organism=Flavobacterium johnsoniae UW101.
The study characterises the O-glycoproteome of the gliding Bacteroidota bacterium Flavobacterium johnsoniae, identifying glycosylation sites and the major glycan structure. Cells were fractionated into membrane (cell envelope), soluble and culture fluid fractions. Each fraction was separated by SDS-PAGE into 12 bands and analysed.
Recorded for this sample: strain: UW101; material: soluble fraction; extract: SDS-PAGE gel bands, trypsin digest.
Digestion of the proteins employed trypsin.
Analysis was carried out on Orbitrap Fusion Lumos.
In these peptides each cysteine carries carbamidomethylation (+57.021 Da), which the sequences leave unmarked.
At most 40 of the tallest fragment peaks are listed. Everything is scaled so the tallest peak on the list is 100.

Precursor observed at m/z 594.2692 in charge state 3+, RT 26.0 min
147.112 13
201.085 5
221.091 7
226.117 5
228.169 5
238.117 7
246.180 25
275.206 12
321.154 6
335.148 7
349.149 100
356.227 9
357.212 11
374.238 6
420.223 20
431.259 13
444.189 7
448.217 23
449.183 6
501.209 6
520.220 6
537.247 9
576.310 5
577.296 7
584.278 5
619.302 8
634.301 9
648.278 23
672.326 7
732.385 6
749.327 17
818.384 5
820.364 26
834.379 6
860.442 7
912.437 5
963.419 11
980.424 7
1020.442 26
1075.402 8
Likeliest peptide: FGPM[Oxidation]AQIGE[Methyl]ADDEDKK, probability 85%
Modifications: oxidation on M4 and methylation on E9
Molecular formula: C75H117N19O29S
Mass error: -7.2 ppm
Intensity explained: 34%
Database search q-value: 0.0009
Observed mass: 1779.786 Da
Order not shown by the fragments: F1-M4, D12-D14
Interpreted peaks:
y1 147.112
y2 275.206
int(PM[Oxidation]AQ) 444.189
b4 449.183
b5 520.220
b6-64 584.278
y5 634.301
b6 648.278
y6 749.327
b8 818.384
y7 820.364
y8 963.419
y9 1020.442